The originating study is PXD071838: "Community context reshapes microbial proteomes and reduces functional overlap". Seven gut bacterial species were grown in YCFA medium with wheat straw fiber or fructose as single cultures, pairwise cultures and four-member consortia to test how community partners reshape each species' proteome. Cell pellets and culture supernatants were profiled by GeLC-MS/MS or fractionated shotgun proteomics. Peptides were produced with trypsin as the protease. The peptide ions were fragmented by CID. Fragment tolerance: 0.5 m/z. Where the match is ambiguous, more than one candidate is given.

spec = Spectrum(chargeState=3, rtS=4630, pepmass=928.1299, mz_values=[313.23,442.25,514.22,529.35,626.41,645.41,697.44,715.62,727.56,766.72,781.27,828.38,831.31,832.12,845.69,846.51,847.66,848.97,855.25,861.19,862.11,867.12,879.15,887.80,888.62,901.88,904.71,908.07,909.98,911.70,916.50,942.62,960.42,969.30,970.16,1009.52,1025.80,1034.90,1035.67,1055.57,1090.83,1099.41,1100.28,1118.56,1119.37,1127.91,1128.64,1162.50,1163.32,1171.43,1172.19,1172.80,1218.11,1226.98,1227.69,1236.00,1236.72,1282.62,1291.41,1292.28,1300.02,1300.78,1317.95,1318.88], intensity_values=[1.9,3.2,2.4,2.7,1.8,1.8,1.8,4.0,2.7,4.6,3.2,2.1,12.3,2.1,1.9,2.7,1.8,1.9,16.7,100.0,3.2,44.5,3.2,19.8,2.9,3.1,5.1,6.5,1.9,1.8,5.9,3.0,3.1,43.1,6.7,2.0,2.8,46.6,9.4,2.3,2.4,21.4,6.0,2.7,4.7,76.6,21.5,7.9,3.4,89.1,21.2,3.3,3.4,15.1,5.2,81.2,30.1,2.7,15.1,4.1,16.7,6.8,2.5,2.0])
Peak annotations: 626.41 -> y5 | 855.25 -> y7 +QT | 942.62 -> y8 +S | 1055.57 -> y9 +L | 766.72 -> y13^2+ | 831.31 -> y14^2+ +E | 887.80 -> y15^2+ +L | 969.30 -> y16^2+ +Y | 1034.90 -> y17^2+ +M | 1099.41 -> y18^2+ +E | 1127.91 -> y19^2+ +G | 1171.43 -> y20^2+ +S | 1236.00 -> y21^2+ +E | 1300.02 -> y22^2+ +Q | 867.12 -> y22^3+ | 313.23 -> b3 +ALQ | 442.25 -> b4 +E | 529.35 -> b5 +S | 846.51 -> b8 +GEM | 1009.52 -> b9 +Y | 828.38 -> b8-H2O | 1226.98 -> y21-H2O^2+ or y21-NH3^2+ | 847.66 -> b8 isotope
Possible peptides:
1) ALQESGEMYLETIYVLSQTHTNVR (prob. 0.99)
Mods: none | Formula: C121H192N32O41S | Explained intensity: 61% | Backbone bonds with an ion: 14 of 23 | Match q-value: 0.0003 | Source protein: Iron (Metal) dependent repressor, DtxR family (SAMN02745229_00084, A0A1M5PSE2) | Observed mass: 2781.368 Da